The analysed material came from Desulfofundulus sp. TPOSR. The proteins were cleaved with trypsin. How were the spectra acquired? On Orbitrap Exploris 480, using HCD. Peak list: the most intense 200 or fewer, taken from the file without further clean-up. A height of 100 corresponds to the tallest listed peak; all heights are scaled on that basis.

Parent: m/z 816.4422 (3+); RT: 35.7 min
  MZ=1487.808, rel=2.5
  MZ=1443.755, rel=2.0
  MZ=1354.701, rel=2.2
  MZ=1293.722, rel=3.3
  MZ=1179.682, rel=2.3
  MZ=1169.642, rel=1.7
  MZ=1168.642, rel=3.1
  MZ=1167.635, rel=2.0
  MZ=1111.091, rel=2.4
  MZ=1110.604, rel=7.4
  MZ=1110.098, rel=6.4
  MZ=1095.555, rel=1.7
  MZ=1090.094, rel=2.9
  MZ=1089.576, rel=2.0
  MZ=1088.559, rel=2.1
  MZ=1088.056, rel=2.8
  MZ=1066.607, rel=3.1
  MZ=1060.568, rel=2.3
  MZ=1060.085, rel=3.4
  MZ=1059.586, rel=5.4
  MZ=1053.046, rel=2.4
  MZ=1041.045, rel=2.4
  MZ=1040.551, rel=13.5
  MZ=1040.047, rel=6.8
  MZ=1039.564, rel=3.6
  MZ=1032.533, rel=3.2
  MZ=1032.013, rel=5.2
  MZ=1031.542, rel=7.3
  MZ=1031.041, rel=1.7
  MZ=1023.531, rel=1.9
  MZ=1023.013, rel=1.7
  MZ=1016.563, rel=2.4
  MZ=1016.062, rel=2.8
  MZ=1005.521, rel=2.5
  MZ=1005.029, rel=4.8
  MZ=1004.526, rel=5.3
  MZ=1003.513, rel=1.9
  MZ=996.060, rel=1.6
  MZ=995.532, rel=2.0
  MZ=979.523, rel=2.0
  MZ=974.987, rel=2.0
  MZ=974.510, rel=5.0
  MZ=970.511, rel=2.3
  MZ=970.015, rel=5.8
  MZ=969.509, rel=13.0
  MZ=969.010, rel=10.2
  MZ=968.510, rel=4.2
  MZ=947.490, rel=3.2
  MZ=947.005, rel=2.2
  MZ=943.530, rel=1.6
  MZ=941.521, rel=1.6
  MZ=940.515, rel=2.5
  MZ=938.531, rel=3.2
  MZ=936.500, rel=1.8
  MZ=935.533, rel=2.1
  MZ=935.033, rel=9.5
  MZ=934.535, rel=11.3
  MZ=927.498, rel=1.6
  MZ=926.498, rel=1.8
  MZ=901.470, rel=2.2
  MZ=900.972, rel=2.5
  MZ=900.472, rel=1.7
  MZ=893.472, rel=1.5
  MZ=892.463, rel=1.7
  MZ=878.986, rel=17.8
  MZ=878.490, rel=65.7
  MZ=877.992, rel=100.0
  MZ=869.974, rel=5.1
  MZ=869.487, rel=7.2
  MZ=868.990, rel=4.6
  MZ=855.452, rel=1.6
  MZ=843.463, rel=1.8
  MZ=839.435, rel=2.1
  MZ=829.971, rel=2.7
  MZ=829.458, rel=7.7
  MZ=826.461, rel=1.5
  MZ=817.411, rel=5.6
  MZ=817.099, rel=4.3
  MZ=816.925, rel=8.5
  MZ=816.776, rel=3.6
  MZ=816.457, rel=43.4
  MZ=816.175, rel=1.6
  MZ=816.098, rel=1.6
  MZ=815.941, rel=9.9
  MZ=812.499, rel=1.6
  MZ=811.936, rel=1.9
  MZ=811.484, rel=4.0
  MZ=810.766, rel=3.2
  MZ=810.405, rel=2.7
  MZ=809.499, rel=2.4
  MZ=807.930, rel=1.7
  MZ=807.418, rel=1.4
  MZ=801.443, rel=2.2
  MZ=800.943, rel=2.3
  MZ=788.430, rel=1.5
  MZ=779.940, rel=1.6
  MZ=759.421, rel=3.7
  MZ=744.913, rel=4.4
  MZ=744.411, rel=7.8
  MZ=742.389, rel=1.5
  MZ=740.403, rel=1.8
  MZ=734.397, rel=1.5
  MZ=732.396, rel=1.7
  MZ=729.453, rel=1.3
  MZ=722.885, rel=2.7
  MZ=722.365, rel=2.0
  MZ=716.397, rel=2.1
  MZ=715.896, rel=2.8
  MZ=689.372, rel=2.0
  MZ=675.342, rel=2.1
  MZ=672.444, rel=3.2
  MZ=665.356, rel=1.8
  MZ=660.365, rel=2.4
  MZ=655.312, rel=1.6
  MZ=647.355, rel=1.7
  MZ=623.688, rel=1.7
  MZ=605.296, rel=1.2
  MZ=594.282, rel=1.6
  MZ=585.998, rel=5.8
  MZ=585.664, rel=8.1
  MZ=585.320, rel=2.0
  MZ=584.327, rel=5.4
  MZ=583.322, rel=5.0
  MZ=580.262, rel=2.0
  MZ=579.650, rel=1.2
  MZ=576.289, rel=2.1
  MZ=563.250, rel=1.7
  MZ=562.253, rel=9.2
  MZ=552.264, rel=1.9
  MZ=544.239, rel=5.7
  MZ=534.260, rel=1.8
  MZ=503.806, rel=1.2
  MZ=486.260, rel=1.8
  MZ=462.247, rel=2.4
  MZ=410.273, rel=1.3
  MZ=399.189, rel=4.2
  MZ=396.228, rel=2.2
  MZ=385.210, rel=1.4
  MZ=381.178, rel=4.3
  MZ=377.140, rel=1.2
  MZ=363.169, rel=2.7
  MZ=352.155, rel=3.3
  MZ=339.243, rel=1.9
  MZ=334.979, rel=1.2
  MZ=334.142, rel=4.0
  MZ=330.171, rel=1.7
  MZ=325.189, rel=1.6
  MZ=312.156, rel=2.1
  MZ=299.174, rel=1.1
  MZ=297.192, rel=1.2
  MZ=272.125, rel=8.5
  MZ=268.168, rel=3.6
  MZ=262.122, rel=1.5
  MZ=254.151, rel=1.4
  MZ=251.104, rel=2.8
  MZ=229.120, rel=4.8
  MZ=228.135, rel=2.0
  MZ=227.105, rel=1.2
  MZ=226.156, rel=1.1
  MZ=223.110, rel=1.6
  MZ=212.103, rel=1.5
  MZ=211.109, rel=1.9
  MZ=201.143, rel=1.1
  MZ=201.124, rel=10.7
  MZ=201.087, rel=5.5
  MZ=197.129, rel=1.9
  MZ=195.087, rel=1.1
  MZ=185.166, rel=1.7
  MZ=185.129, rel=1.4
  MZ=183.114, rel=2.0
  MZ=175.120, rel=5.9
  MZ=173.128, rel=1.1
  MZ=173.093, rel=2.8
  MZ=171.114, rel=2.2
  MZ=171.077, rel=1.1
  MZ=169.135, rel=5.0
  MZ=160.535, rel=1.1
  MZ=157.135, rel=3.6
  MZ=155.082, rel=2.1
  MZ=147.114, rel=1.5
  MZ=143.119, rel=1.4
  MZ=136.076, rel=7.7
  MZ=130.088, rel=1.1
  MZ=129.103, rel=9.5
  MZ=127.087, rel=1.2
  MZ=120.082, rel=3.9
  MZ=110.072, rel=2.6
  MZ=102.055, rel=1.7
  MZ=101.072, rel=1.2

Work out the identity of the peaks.
175.120: y1
672.444: y6
809.499: y7
938.531: y8
1066.607: y9
1179.682: y10
1293.722: y11
715.896: y12 2+
1487.808: y13
744.411: y13 2+
800.943: y14 2+
829.458: y15 2+
877.992: y16 2+
934.535: y17 2+
1016.062: y18 2+
1059.586: y19 2+
1110.098: y20 2+
740.403: y20 3+
229.120: b2
330.171: b3
580.262: b5
1031.041: b19 2+
868.990: y16-H2O 2+
869.487: y16-NH3 2+
211.109: b2-H2O
312.156: b3-H2O
399.189: b4-H2O
562.253: b5-H2O
675.342: b6-H2O
102.055: a1
201.124: a2
552.264: a5
810.766: precursor-NH3 3+
127.087: int(PG-CO)
143.119: int(GI-CO)
155.082: int(PG)
171.114: int(GI)
195.087: int(GH)
223.110: int(SY-CO)
228.135: int(NL)
251.104: int(SY)
268.168: int(IPG)
325.189: int(PGIG)
462.247: int(PGIGH)
576.289: int(PGIGHN)
101.072: Q immonium
110.072: H immonium
136.076: Y immonium
716.397: y12 2+ 13C
744.913: y13 2+ 13C
801.443: y14 2+ 13C
878.490: y16 2+ 13C
878.986: y16 2+ 13C2
935.033: y17 2+ 13C
935.533: y17 2+ 13C2
1016.563: y18 2+ 13C
1060.085: y19 2+ 13C
1110.604: y20 2+ 13C

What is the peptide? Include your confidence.
EVTSYIPGIGHNLQEHSVVLVR
Estimated confidence: 99%